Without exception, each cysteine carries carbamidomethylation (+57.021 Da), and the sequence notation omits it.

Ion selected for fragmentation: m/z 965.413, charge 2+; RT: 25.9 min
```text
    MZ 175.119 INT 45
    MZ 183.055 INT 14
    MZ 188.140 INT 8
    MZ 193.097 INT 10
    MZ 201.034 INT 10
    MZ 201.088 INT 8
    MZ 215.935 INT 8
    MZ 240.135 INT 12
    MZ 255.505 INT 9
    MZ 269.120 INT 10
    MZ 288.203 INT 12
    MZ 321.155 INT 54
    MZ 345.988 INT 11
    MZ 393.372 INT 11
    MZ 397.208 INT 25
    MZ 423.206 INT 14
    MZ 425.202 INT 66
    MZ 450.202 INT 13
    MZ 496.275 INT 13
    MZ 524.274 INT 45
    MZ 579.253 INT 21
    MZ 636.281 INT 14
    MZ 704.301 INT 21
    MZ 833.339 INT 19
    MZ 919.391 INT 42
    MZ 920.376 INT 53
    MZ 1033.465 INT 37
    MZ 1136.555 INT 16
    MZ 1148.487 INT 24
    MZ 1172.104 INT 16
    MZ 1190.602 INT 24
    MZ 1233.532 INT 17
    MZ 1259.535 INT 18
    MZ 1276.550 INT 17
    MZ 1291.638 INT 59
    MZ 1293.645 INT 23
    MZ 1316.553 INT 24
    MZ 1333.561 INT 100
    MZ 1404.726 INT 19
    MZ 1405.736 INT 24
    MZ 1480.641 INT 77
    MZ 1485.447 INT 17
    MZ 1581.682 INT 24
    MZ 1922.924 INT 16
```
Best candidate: GAGYTFGQDISETFNHAN[Deamidated]
Est. probability: 55%
Runners-up: GAGYTFGQDISETFN[Deamidated]HAN, 40%
Too few site-determining ions to place the modification firmly.
Ion assignments for the leading candidate:
```text
    MZ 175.119 INT 45 "?"
    MZ 183.055 INT 14 "?"
    MZ 188.140 INT 8 "?"
    MZ 193.097 INT 10 "?"
    MZ 201.034 INT 10 "?"
    MZ 201.088 INT 8 "?"
    MZ 215.935 INT 8 "?"
    MZ 240.135 INT 12 "?"
    MZ 255.505 INT 9 "?"
    MZ 269.120 INT 10 "?"
    MZ 288.203 INT 12 "?"
    MZ 321.155 INT 54 "?"
    MZ 345.988 INT 11 "?"
    MZ 393.372 INT 11 "?"
    MZ 397.208 INT 25 "?"
    MZ 423.206 INT 14 "?"
    MZ 425.202 INT 66 "?"
    MZ 450.202 INT 13 "b5"
    MZ 496.275 INT 13 "?"
    MZ 524.274 INT 45 "?"
    MZ 579.253 INT 21 "b6-H2O"
    MZ 636.281 INT 14 "b7-H2O"
    MZ 704.301 INT 21 "y6"
    MZ 833.339 INT 19 "y7"
    MZ 919.391 INT 42 "?"
    MZ 920.376 INT 53 "y8"
    MZ 1033.465 INT 37 "y9"
    MZ 1136.555 INT 16 "?"
    MZ 1148.487 INT 24 "y10"
    MZ 1172.104 INT 16 "?"
    MZ 1190.602 INT 24 "?"
    MZ 1233.532 INT 17 "?"
    MZ 1259.535 INT 18 "y11-NH3"
    MZ 1276.550 INT 17 "y11"
    MZ 1291.638 INT 59 "?"
    MZ 1293.645 INT 23 "?"
    MZ 1316.553 INT 24 "y12-NH3"
    MZ 1333.561 INT 100 "y12"
    MZ 1404.726 INT 19 "?"
    MZ 1405.736 INT 24 "?"
    MZ 1480.641 INT 77 "y13"
    MZ 1485.447 INT 17 "?"
    MZ 1581.682 INT 24 "y14"
    MZ 1922.924 INT 16 "?"
```

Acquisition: Sample origin: Homo sapiens. Experimental condition: run type: fraction series; strain: Jurkat; material: cell lysate; extract: ubiquitinated peptides (COFRADIC enrichment); method: Q Exactive. How were the ions fragmented? By HCD.